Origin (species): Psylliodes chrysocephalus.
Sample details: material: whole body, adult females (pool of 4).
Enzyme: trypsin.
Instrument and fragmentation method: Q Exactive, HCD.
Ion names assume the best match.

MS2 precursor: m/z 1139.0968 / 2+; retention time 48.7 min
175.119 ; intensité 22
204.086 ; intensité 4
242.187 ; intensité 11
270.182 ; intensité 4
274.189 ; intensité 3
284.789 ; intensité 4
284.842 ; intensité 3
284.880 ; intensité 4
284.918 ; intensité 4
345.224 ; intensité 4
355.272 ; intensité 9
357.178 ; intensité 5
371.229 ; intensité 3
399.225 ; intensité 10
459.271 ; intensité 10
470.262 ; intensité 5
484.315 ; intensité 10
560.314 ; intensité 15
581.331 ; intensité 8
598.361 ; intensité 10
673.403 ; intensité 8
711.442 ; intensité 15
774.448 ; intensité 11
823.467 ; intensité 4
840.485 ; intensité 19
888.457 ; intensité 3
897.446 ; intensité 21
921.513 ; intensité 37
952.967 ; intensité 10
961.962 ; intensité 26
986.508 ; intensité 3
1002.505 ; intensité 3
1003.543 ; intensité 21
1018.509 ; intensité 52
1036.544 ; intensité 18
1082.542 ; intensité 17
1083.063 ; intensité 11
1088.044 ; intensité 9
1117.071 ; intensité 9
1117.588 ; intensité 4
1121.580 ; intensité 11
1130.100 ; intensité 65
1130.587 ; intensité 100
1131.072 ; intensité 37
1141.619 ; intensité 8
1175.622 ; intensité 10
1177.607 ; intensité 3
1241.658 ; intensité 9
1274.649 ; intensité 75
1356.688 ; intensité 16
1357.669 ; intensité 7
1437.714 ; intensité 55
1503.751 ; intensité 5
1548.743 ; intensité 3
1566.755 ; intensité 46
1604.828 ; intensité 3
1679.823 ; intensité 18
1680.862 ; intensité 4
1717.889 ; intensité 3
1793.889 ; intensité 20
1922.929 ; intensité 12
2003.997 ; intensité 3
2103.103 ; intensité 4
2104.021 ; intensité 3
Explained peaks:
175.119 y1
242.187 b2
274.189 y2
345.224 y3
355.272 b3
357.178 internal IEN
371.229 internal KIE
459.271 y4
470.262 internal IENL
484.315 b4
560.314 y5
581.331 b5-17
598.361 b5
673.403 y6
711.442 b6
774.448 y7
823.467 b7-17
840.485 b7
897.446 y15(2+)
921.513 y8
952.967 y16-18(2+)
961.962 y16(2+)
986.508 b8-17
1002.505 b17(2+)
1003.543 b8
1018.509 y17(2+)
1036.544 y9
1082.542 y18(2+)
1130.100 p-18(2+)
1130.587 p-17(2+)
1241.658 b10
1274.649 y11
1356.688 b11
1437.714 y12
1503.751 b12
1548.743 y13-18
1566.755 y13
1604.828 b13
1679.823 y14
1717.889 b14
1793.889 y15
1922.929 y16
2003.997 b17
2103.103 b18
ID: IKIENLEYHTDFTLTNAVR (very high)
Modifications: none
Calculated monoisotopic mass: 2276.1801 Da
Explained intensity: 84%
Bonds covered: 17 of 18
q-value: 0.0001
Protein: non-specific serine/threonine protein kinase (PSYICH_LOCUS4557, A0A9P0CR31)
Residues: 2613-2631
Taxon: Psylliodes chrysocephalus
Measured neutral mass: 2276.179 Da